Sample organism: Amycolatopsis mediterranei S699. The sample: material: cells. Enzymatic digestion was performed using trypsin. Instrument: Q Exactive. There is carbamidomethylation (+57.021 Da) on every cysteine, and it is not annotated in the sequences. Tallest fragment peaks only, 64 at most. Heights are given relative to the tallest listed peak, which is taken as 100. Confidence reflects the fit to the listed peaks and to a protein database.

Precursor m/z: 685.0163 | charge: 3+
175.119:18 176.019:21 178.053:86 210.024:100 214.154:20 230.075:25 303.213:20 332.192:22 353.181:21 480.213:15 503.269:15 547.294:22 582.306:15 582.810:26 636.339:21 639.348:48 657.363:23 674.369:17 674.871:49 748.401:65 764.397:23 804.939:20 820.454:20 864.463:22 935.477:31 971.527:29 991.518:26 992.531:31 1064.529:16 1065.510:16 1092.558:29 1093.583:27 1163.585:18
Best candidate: GGDDTLFALATGAVQFGEKR
Certainty: fairly confident
Molecular formula: C90H141N25O30; Calculated monoisotopic mass: 2052.0276 Da; Precursor error: -0.3 ppm; Intensity explained: 28%; Backbone bonds with an ion: 9 of 19; Measured neutral mass: 2052.027 Da
Labelled peaks:
175.119  y1
230.075  b3
303.213  y2
332.192  LFA internal
582.306  y11(2+)
636.339  y5
674.369  y13(2+)
764.397  y6
991.518  y9
992.531  y9 isotope
1092.558  y10
1163.585  y11